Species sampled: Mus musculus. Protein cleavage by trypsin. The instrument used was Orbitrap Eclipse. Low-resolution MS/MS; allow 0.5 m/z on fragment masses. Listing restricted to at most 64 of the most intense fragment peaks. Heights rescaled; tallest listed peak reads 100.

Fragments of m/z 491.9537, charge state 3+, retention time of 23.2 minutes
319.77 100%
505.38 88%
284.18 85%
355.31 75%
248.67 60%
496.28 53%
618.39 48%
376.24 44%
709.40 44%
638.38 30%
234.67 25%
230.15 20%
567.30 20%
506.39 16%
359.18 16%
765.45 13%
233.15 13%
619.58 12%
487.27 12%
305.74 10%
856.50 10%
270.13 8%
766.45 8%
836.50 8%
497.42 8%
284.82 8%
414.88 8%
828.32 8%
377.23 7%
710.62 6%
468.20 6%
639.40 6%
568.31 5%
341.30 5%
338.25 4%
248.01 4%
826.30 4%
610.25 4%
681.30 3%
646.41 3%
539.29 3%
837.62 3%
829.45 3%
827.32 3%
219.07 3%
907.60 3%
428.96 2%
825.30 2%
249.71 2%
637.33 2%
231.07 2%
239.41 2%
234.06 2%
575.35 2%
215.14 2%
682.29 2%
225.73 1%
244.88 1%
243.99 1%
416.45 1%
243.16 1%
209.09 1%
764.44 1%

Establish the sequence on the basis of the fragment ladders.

Precursor at m/z 491.9537 and 3+, hence neutral mass 1472.839 Da.

y series, C-terminal end first, starting from the mass of water plus a proton (19.018):
y1 376.24: +357.22 = K(+229.16)
y2 505.38: +129.14 = E
y3 618.39: +113.01 = L/I
y4 765.45: +147.06 = F
y5 836.50: +71.05 = A
y6 907.60: +71.10 = A
Difference between MH+ and the last y ion: 566.25 = a gap, not read here

b series | from N-terminus | start H+ (1.007):
b1 359.18: +358.17 = E with the terminal +229.16
b2 496.28: +137.10 = H
b3 567.30: +71.02 = A
b4 638.38: +71.08 = A
b5 709.40: +71.02 = A
b6 856.50: +147.10 = F
From the last b ion up to MH+ less water: 599.34 = a gap, not read here

The matching sequence is (+229.16)-EHAAAFIEK(+229.16), which has a calculated mass of 1472.839 Da. The mass differences alone cannot distinguish L from I.

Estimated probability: 99%
Assigned peaks:
319.77  b4++
505.38  y2
284.18  b3++
355.31  b5++
248.67  b2++
496.28  b2
618.39  y3
376.24  y1
709.40  b5
638.38  b4
567.30  b3
506.39  y2 iso1
359.18  b1
765.45  y4
619.58  y3 iso1
487.27  y2-H2O
856.50  b6
836.50  y5
497.42  b2 iso1
377.23  y1 iso1
468.20  a2
639.40  b4 iso1
568.31  b3 iso1
539.29  a3
837.62  y5 iso1
907.60  y6
428.96  b6++